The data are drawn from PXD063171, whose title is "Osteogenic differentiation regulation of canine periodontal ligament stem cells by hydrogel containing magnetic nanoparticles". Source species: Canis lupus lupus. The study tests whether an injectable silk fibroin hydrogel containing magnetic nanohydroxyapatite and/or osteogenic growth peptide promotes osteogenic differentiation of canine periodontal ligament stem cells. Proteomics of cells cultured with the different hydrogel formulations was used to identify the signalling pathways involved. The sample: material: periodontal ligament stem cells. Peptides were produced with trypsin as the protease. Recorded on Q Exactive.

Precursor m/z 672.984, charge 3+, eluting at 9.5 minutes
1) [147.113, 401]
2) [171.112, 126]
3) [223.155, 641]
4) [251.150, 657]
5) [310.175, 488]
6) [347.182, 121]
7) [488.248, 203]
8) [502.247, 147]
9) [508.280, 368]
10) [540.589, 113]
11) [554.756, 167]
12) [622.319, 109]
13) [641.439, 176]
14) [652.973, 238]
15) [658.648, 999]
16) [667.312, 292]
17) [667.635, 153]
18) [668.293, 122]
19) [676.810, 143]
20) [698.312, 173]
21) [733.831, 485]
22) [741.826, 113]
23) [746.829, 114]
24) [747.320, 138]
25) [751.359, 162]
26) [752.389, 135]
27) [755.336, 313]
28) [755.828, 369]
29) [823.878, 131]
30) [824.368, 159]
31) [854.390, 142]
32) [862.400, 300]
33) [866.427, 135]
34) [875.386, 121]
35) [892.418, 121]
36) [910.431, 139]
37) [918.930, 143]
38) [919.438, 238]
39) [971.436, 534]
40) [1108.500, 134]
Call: HLNK[Carbamyl]MQNHGYENPTYK (70%)
Neutral mass: 2015.930 Da
Peak labels:
| m/z | ion |
|---|---|
| 147.113 | y_1 |
| 310.175 | y_2 |
| 508.280 | y_4 |
| 622.319 | y_5 |
| 751.359 | y_6 |
| 971.436 | y_8 |
| 1108.500 | y_9 |
| 554.756 | y_9^2 |
| 251.150 | b_2 |
| 698.312 | b_11^2 |
| 755.336 | b_12^2 |
| 854.390 | b_14^2 |
| 875.386 | y_14-NH3^2 |
| 347.182 | b_3-H2O |
| 746.829 | b_12-NH3^2 |
| 223.155 | a_2 |
| 667.312 | parent-NH3^3 |